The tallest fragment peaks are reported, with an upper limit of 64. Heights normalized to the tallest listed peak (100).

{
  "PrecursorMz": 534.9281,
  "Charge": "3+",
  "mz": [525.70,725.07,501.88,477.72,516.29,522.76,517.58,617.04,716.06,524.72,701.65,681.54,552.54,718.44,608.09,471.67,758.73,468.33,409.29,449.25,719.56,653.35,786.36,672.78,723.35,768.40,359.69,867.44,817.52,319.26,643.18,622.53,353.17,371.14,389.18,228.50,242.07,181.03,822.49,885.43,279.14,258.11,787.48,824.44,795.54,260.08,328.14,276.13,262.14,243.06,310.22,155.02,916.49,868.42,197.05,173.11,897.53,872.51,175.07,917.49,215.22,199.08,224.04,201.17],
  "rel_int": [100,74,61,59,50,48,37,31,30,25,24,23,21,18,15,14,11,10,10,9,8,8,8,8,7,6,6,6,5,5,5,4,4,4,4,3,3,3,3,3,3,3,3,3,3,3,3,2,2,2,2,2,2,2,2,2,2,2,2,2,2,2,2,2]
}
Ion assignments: 319.26 (y3+); 718.44 (y6+); 817.52 (y7+); 409.29 (y7++); 501.88 (y10++); 552.54 (y11++); 617.04 (y12++); 681.54 (y13++); 725.07 (y14++); 516.29 (y15+++); 155.02 (b2+); 242.07 (b3+); 371.14 (b4+); 786.36 (b9+); 885.43 (b10+); 608.09 (y12-H2O++); 716.06 (y14-H2O++); 353.17 (b4-H2O+); 719.56 (y6+ isotope); 787.48 (b9+ isotope)
Hits:
  GPSEETGGAVFDHPAK(+4.03) (prob. 99%)
Calculated mass: 1601.7624 Da; Backbone bonds with an ion: 9 of 15

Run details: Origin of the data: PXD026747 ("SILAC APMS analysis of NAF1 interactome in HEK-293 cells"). Taxonomy: Homo sapiens. Conditions of this sample: strain: Flp-In T-REx 293; material: cells; time: 3 h induction. The proteins had been digested by trypsin. The instrument used was LTQ Orbitrap Elite. Fragment tolerance: 0.5 m/z.